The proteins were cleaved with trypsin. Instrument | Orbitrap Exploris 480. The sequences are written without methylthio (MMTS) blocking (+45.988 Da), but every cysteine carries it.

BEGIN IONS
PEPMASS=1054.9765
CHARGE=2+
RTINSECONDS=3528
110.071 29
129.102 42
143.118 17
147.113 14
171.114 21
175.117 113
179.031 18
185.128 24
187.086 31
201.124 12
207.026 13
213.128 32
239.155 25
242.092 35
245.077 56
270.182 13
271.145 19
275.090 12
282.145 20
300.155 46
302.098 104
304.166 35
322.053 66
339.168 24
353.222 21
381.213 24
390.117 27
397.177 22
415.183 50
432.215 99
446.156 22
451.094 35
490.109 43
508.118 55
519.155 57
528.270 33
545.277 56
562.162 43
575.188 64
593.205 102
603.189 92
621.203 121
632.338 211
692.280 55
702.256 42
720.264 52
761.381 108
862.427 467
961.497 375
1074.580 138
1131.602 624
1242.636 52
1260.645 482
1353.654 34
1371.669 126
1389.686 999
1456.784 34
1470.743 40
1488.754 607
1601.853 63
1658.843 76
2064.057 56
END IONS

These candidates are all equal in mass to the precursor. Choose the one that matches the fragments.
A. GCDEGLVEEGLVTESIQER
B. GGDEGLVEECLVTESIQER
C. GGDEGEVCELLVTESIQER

GCDEGLVEEGLVTESIQER, labeled A.

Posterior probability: 99%
Ion assignments:
int GL-28 143.118
int GL 171.114
y1 175.117
a2 179.031
int VT 201.124
b2 207.026
int DE 245.077
int GLV 270.182
int EGL-18 282.145
int EGL 300.155
int DEG 302.098
y2 304.166
b3 322.053
int DEGL 415.183
b4 451.094
b5-18 490.109
b5 508.118
a6 593.205
b6-18 603.189
b6 621.203
y5 632.338
a7 692.280
b7-18 702.256
b7 720.264
y6 761.381
y7 862.427
y8 961.497
y9 1074.580
y10 1131.602
y11-18 1242.636
y11 1260.645
y12-18 1371.669
y12 1389.686
y13-18 1470.743
y13 1488.754
y14 1601.853